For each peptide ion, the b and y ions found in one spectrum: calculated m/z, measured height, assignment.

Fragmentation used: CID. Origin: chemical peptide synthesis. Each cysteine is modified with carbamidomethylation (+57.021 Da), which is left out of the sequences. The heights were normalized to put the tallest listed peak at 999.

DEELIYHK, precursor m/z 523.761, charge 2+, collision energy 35
<pre>
245.077[719] b(2)
284.172[190] y(2)
337.205[30] y(5)^2
374.119[719] b(3)
401.727[310] y(6)^2
447.235[999] y(3)
450.709[30] b(7)^2
466.248[400] y(7)^2
487.203[669] b(4)
560.319[919] y(4)
600.288[210] b(5)
673.403[949] y(5)
763.351[70] b(6)
802.446[979] y(6)
900.410[310] b(7)
</pre>

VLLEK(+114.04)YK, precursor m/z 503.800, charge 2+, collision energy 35
<pre>
213.160[350] b(2)
310.176[70] y(2)
326.244[60] b(3)
397.724[210] y(5)^2
454.266[80] y(6)^2
455.286[50] b(4)
552.314[130] y(3)
681.357[280] y(4)
697.424[60] b(5)
794.441[999] y(5)
860.488[60] b(6)
907.525[50] y(6)
</pre>

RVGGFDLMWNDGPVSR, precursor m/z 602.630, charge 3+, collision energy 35
<pre>
175.119[33] y(1)
229.640[83] y(4)^2
258.150[33] y(5)^2
262.151[216] y(2)
316.661[17] b(6)^2
361.219[50] y(3)
370.220[33] b(4)
372.685[83] y(7)^2
373.203[166] b(7)^2
438.723[266] b(8)^2
458.272[266] y(4)
465.725[816] y(8)^2
515.294[533] y(5)
517.288[266] b(5)
531.245[233] y(9)^2
531.763[999] b(9)^2
587.787[283] y(10)^2
588.785[566] b(10)^2
630.321[416] y(6)
632.315[150] b(6)
645.301[50] y(11)^2
646.298[749] b(11)^2
674.809[583] b(12)^2
718.835[33] y(12)^2
723.335[100] b(13)^2
744.363[633] y(7)
745.399[733] b(7)
747.346[33] y(13)^2
772.869[549] b(14)^2
775.856[33] y(14)^2
816.385[183] b(15)^2
825.391[50] y(15)^2
876.440[866] b(8)
930.443[400] y(8)
1061.483[33] y(9)
1062.519[83] b(9)
</pre>

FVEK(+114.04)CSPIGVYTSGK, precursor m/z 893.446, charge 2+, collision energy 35
<pre>
291.166[110] y(3)
376.187[30] b(3)
392.214[210] y(4)
481.724[30] b(7)^2
504.772[20] y(10)^2
538.266[30] b(8)^2
555.277[999] y(5)
584.787[10] y(11)^2
616.311[10] b(10)^2
618.325[260] b(4)
654.346[130] y(6)
697.842[20] b(11)^2
705.856[380] y(12)^2
711.367[779] y(7)
748.366[20] b(12)^2
770.377[290] y(13)^2
778.355[320] b(5)
791.882[10] b(13)^2
819.911[70] y(14)^2
824.451[50] y(8)
865.387[390] b(6)
921.504[749] y(9)
962.440[20] b(7)
1008.536[749] y(10)
1075.524[400] b(8)
1132.546[70] b(9)
1168.567[789] y(11)
1231.614[689] b(10)
1394.677[180] b(11)
1410.705[90] y(12)
1495.725[90] b(12)
1539.747[40] y(13)
1582.757[70] b(13)
1639.778[30] b(14)
</pre>

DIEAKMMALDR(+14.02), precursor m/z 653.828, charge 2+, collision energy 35
<pre>
189.135[30] y(1)
229.118[100] b(2)
304.162[40] y(2)
358.161[160] b(3)
417.246[90] y(3)
429.198[150] b(4)
439.733[70] y(7)^2
475.252[350] y(8)^2
488.283[230] y(4)
539.773[250] y(9)^2
557.293[50] b(5)
559.765[10] b(10)^2
596.315[470] y(10)^2
619.323[430] y(5)
688.333[130] b(6)
750.364[999] y(6)
819.374[70] b(7)
878.459[360] y(7)
890.411[50] b(8)
949.496[260] y(8)
1003.495[40] b(9)
1078.538[130] y(9)
1118.522[140] b(10)
</pre>

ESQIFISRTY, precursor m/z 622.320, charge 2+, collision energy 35
<pre>
182.081[40] y(1)
283.129[330] y(2)
345.140[140] b(3)
393.711[10] y(6)^2
439.230[290] y(3)
458.225[200] b(4)
481.259[120] b(8)^2
514.282[110] y(8)^2
526.262[999] y(4)
531.783[649] b(9)^2
557.798[20] y(9)^2
605.293[290] b(5)
639.346[559] y(5)
718.377[240] b(6)
786.414[919] y(6)
805.409[90] b(7)
899.499[180] y(7)
961.510[450] b(8)
1027.557[30] y(8)
1062.558[140] b(9)
</pre>

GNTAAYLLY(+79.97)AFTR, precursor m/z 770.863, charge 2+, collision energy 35
<pre>
273.119[20] b(3)
276.167[210] y(2)
344.156[40] b(4)
415.194[80] b(5)
423.235[210] y(3)
425.697[40] y(6)^2
482.239[50] y(7)^2
494.272[350] y(4)
563.770[30] y(8)^2
578.257[150] b(6)
599.289[50] y(9)^2
634.807[170] y(10)^2
685.331[300] y(11)^2
691.341[120] b(7)
737.302[999] y(5)
742.353[420] y(12)^2
804.425[210] b(8)
850.386[649] y(6)
963.470[629] y(7)
1047.455[240] b(9)
1118.492[200] b(10)
1126.533[480] y(8)
1197.570[250] y(9)
1265.560[330] b(11)
1268.608[70] y(10)
1366.608[220] b(12)
</pre>

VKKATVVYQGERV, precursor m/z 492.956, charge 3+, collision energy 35
<pre>
228.171[50] b(2)
264.679[20] b(5)^2
274.187[30] y(2)
294.659[60] y(5)^2
314.213[20] b(6)^2
356.266[10] b(3)
363.747[270] b(7)^2
376.190[390] y(6)^2
403.230[70] y(3)
425.725[80] y(7)^2
427.303[50] b(4)
445.279[340] b(8)^2
460.251[999] y(4)
475.259[260] y(8)^2
509.308[340] b(9)^2
525.783[50] y(9)^2
528.350[50] b(5)
537.819[40] b(10)^2
588.310[450] y(5)
602.340[20] b(11)^2
625.349[200] y(11)^2
627.419[230] b(6)
680.391[40] b(12)^2
689.396[90] y(12)^2
726.487[280] b(7)
751.373[310] y(6)
850.442[30] y(7)
889.551[50] b(8)
</pre>

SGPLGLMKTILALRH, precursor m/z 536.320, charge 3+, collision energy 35
<pre>
156.077[43] y(1)
213.135[29] y(3)^2
242.114[87] b(3)
248.653[43] y(4)^2
305.195[159] y(5)^2
312.178[58] y(2)
355.198[58] b(4)
361.737[58] y(6)^2
392.723[14] b(8)^2
412.219[116] b(5)
425.262[333] y(3)
443.247[101] b(9)^2
476.309[101] y(8)^2
496.299[637] y(4)
499.789[58] b(10)^2
525.303[87] b(6)
556.331[29] b(11)^2
591.849[72] b(12)^2
598.371[145] y(10)^2
609.383[927] y(5)
626.882[999] y(11)^2
648.391[43] b(13)^2
656.344[72] b(7)
683.424[261] y(12)^2
722.467[58] y(6)
726.442[463] b(14)^2
731.950[261] y(13)^2
760.461[29] y(14)^2
784.439[58] b(8)
823.515[58] y(7)
885.486[217] b(9)
998.570[130] b(10)
1111.654[14] b(11)
</pre>

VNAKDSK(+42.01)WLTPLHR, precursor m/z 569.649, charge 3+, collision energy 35
<pre>
175.119[30] y(1)
207.129[20] b(4)^2
214.119[50] b(2)
261.661[120] y(4)^2
285.156[30] b(3)
312.178[160] y(2)
368.727[30] y(6)^2
393.211[80] b(7)^2
413.251[30] b(4)
425.262[40] y(3)
461.767[80] y(7)^2
486.251[280] b(8)^2
522.315[999] y(4)
528.278[140] b(5)
542.793[240] b(9)^2
546.819[30] y(8)^2
590.335[40] y(9)^2
593.317[250] b(10)^2
615.310[20] b(6)
623.362[639] y(5)
641.843[20] b(11)^2
647.849[80] y(10)^2
698.385[40] b(12)^2
711.896[90] y(11)^2
736.446[240] y(6)
747.415[270] y(12)^2
766.915[120] b(13)^2
785.415[240] b(7)
804.436[130] y(13)^2
922.526[80] y(7)
971.495[180] b(8)
1084.579[60] b(9)
1185.626[60] b(10)
</pre>

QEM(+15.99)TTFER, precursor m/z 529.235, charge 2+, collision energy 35
<pre>
175.119[140] y(1)
258.108[70] b(2)
304.162[450] y(2)
400.684[260] y(6)^2
405.144[30] b(3)
451.230[999] y(3)
465.205[50] y(7)^2
506.192[20] b(4)
552.278[669] y(4)
607.239[10] b(5)
653.325[679] y(5)
800.361[230] y(6)
883.350[20] b(7)
929.403[10] y(7)
</pre>